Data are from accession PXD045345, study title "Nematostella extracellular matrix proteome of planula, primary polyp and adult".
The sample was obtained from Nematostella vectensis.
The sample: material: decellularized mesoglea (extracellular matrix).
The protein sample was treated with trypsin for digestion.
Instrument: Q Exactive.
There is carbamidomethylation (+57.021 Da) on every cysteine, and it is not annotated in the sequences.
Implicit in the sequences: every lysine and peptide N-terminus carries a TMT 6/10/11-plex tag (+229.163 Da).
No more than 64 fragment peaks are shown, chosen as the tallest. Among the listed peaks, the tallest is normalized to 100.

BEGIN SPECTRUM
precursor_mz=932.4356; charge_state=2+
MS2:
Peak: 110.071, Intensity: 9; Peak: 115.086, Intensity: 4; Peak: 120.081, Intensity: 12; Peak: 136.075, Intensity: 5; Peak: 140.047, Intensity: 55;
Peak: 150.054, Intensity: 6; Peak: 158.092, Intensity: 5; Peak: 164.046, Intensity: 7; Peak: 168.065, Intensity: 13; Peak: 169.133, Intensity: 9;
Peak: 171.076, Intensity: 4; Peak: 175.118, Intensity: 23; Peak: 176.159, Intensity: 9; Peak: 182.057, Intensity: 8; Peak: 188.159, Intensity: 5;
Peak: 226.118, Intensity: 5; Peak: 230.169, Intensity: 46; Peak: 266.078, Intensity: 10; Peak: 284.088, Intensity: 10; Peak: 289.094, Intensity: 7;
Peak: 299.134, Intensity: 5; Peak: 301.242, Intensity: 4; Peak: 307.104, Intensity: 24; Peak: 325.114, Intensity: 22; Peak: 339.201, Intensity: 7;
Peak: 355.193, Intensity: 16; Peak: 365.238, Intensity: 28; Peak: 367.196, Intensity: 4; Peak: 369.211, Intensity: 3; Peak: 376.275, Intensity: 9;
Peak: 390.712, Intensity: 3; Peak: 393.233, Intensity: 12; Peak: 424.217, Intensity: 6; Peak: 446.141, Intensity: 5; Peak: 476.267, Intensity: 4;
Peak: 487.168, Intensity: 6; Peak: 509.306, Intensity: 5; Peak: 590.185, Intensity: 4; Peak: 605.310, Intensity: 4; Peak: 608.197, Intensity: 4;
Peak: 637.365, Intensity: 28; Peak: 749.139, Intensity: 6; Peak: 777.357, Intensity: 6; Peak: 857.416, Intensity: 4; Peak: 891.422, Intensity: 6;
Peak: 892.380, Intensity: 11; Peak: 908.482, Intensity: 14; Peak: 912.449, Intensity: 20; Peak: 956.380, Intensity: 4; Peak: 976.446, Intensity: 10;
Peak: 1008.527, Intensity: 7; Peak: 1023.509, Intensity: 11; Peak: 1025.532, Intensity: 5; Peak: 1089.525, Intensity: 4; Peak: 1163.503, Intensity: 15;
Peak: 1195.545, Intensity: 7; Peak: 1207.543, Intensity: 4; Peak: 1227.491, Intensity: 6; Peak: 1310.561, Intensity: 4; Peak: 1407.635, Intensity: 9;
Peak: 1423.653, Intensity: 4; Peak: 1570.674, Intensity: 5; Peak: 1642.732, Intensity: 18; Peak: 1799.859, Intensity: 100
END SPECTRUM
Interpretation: YM[+15.9949]EGDDVGDFITTR
Confidence in the match: 90%
PTMs: oxidation on M2
Chemical formula: C77[13C]4H123N18[15N]O29S
Theoretical neutral mass: 1862.8559 Da
Intensity explained: 36%
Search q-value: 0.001
Stretches of unproven order: M2-E3, G4-D5, V7-D9, F10-T13
Fragment assignments: F immonium (120.081); Y immonium (136.075); y1-NH3 (158.092); y1 (175.118); tag ion (230.169); a1 (365.238); b1 (393.233); b2-CH4SO (476.267); b3-CH4SO (605.310); y5 (637.365); b5-CH4SO (777.357); b6-CH4SO (892.380); y8 (908.482); b6 (956.380); y9 (1023.509); b9-CH4SO (1163.503); y11 (1195.545); b9 (1227.491); b10-CH4SO (1310.561); y13-CH4SO (1407.635); b11-CH4SO (1423.653); b12-H2O (1570.674)